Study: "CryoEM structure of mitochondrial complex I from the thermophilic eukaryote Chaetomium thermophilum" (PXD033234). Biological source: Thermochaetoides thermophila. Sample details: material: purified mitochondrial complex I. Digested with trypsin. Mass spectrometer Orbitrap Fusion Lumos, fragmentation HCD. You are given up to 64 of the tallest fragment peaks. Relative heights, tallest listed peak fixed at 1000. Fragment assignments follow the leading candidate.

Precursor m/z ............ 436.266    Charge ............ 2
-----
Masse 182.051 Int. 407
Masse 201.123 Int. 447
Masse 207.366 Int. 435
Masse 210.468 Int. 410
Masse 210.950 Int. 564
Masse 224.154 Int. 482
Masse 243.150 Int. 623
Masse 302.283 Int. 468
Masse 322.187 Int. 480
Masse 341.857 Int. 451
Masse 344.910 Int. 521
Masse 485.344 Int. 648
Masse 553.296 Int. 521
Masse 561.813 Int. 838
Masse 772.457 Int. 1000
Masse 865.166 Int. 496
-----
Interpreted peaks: 201.123 (b2), 485.344 (y4), 772.457 (y7)
Peptide call: VTGEPLKK, probability 90%
Mods: none
Molecular formula: C39H70N10O12
Monoisotopic mass: 870.5175 Da
Share of listed intensity explained: 24%
Organism: Chaetomium thermophilum
Order taken from the database: G3-E4, P5-K8